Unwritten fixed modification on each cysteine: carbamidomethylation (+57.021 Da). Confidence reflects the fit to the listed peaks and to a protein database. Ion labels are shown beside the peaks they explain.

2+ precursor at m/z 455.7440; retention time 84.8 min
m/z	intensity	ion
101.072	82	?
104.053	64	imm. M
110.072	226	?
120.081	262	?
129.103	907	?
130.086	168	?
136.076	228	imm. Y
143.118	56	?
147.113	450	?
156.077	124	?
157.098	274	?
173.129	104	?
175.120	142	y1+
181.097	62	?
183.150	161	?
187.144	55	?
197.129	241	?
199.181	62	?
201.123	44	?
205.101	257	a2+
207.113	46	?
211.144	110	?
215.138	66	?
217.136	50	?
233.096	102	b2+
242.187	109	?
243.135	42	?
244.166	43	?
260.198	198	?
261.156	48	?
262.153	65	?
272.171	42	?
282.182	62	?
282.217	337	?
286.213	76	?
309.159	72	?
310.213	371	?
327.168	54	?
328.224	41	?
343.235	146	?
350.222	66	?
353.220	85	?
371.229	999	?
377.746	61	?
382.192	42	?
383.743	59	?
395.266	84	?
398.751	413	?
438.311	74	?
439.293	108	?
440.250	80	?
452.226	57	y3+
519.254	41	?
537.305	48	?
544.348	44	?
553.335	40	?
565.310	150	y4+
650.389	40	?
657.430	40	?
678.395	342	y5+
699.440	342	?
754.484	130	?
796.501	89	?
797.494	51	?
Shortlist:
1) TMLINYR, tentative
Measured neutral mass: 909.473 Da

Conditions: Recorded for this sample: organism: Gallus gallus; fraction: high-pH fraction 7. Digestion: trypsin. Instrument and fragmentation method: Q Exactive, HCD.